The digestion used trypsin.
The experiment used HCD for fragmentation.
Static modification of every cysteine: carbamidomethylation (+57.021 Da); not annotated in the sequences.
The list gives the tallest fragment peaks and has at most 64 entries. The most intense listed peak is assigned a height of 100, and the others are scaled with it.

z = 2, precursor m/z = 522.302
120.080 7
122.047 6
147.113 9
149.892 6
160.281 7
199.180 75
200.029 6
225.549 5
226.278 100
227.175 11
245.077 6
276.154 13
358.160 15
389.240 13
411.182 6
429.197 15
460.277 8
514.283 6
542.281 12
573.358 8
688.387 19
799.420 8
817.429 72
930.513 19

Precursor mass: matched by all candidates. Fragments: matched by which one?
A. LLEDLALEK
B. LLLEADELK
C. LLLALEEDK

LLEDLALEK, labeled A. The counts of b and y ions that match are 9 for A, 5 for B and 4 for C.

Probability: 0.99
Fragment ions: 147.113 is y1, 276.154 is y2, 389.240 is y3, 460.277 is y4, 573.358 is y5, 688.387 is y6, 817.429 is y7, 930.513 is y8, 227.175 is b2, 799.420 is y7-H2O, 199.180 is a2, 245.077 is ED internal, 358.160 is LED internal, 429.197 is EDLA internal